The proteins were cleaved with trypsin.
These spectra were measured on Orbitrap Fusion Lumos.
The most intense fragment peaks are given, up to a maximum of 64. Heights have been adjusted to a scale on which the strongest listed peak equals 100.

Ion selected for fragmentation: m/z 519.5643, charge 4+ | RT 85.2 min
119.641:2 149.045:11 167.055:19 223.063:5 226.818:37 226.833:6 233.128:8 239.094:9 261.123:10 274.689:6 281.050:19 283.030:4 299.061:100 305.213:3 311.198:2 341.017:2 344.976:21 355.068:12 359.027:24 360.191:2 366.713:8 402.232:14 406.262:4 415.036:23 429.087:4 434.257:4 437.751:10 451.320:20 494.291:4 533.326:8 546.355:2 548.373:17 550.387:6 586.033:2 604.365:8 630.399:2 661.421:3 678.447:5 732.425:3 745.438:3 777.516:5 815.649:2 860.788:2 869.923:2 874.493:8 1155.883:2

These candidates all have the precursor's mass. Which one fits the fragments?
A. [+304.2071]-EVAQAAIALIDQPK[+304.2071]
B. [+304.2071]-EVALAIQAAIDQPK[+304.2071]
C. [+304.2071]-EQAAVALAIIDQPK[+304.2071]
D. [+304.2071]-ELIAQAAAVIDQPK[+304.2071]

A, sequence [+304.2071]-EVAQAAIALIDQPK[+304.2071]. Series b and y, matched ions: 8 for A, 6 for B, 5 for C and 4 for D.

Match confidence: 0.99
Assigned peaks: {"y1": 451.320, "y2": 548.373, "b3": 604.365, "b6": 874.493, "b2": 533.326, "y2++": 274.689, "b1": 434.257, "a1": 406.262, "b4": 732.425, "cleaved tag": 305.213}